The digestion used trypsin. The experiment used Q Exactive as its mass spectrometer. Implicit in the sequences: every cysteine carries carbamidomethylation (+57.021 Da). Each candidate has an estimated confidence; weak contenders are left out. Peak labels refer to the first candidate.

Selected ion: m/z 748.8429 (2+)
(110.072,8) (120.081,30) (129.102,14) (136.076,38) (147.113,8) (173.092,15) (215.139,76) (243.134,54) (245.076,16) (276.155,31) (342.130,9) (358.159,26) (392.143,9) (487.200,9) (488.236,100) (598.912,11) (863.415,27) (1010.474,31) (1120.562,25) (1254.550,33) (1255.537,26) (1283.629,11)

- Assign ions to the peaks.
  Imm-F (120.081); y1-H2O (129.102); y1 (147.113); a2 (215.139); b2 (243.134); ED internal (245.076); y2 (276.155); PDE internal (342.130); b3 (358.159); DEF internal (392.143); b4 (487.200); y4 (488.236); y7 (863.415); y8 (1010.474); y10 (1254.550)

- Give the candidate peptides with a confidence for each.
  LEDEFDFLPDEK (prob. 0.99)

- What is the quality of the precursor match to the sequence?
  Calculation gives m/z 748.8432, hence an error of -0.4 ppm.